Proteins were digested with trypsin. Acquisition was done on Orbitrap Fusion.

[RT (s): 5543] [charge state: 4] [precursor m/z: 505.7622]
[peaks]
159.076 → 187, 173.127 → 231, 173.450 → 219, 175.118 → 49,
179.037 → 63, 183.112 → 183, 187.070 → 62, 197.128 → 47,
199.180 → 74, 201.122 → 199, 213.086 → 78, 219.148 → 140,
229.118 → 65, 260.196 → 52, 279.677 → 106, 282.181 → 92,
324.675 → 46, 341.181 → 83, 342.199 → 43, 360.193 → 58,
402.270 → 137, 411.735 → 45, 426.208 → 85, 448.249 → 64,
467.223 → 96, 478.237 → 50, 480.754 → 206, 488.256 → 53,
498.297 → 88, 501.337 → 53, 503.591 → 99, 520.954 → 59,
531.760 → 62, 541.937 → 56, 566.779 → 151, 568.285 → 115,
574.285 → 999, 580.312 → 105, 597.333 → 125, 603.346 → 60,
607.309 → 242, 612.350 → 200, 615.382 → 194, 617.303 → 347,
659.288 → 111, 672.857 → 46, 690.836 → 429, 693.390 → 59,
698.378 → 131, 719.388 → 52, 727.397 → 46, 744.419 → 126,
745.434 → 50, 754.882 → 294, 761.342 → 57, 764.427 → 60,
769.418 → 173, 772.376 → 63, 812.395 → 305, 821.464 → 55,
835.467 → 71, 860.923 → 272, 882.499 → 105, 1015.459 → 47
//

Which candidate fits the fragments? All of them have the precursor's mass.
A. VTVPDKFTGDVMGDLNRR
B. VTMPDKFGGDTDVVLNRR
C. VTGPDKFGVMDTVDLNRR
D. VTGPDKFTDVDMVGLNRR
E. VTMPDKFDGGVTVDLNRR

Selected: A, VTVPDKFTGDVMGDLNRR. Ion matches (b and y): 14 for A, 5 for B, 5 for C, 5 for D and 5 for E.

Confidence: 99%
Assigned peaks: y1 = 175.118, y4 2+ = 279.677, y8 2+ = 480.754, y10 2+ = 566.779, y11 2+ = 617.303, y12 2+ = 690.836, y13 2+ = 754.882, y13 3+ = 503.591, y14 2+ = 812.395, y14 3+ = 541.937, y15 2+ = 860.923, y15 3+ = 574.285, y16 3+ = 607.309, b2 = 201.122, b2-H2O = 183.112, b3-H2O = 282.181, b7-H2O = 769.418, a2 = 173.127, int(TG) = 159.076, int(VP) = 197.128, int(PD) = 213.086, int(DL) = 229.118, int(PDK) = 341.181